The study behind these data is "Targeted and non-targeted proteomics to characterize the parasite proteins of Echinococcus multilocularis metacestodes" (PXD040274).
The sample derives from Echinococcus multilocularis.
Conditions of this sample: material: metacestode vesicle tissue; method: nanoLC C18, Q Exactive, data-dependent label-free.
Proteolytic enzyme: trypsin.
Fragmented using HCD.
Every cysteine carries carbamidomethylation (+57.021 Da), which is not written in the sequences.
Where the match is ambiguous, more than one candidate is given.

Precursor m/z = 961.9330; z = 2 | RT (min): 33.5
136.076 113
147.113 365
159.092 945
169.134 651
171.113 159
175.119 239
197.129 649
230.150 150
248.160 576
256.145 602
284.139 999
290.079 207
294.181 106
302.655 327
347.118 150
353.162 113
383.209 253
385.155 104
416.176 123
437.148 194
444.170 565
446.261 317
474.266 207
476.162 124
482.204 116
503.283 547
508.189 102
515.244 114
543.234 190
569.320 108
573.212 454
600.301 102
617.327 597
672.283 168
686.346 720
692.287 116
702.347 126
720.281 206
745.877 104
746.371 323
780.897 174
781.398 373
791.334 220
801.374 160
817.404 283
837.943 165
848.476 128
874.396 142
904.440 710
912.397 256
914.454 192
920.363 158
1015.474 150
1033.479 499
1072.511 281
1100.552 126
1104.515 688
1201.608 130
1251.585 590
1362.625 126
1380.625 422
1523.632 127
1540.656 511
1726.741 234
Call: VPWCEFAESAENGPTTK, probability 0.99
Modified residues: only the fixed ones
Molecular formula: C84H123N21O29S
Intensity explained: 74%
Bond coverage: 15 of 16
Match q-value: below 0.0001
From protein: Beta-ureidopropionase (EmuJ_000482700, A0A068XZC7)
Protein positions: 128-144
Organism: Echinococcus multilocularis
Measured neutral mass: 1921.851 Da
Order not shown by the fragments: P14-T15
Explained peaks: {"284.139": "internal PW", "159.092": "imm. W", "904.440": "y9", "1104.515": "y11", "169.134": "a2", "197.129": "b2", "256.145": "internal PW-CO", "617.327": "y6", "1251.585": "y12", "248.160": "y2", "444.170": "internal PWC", "503.283": "y5", "1540.656": "y14", "1033.479": "y10", "573.212": "internal PWCE", "1380.625": "y13", "147.113": "y1", "746.371": "y7", "446.261": "y4", "817.404": "y8", "912.397": "y16++", "383.209": "b3", "1726.741": "y15", "290.079": "internal CE", "720.281": "internal PWCEF", "437.148": "internal CEF", "543.234": "b4", "672.283": "b5", "1015.474": "y10-H2O", "347.118": "internal WC", "230.150": "y2-H2O", "1523.632": "y14-NH3", "1362.625": "y13-H2O", "476.162": "internal WCE", "515.244": "a4", "508.189": "internal CEFA", "600.301": "y6-NH3"}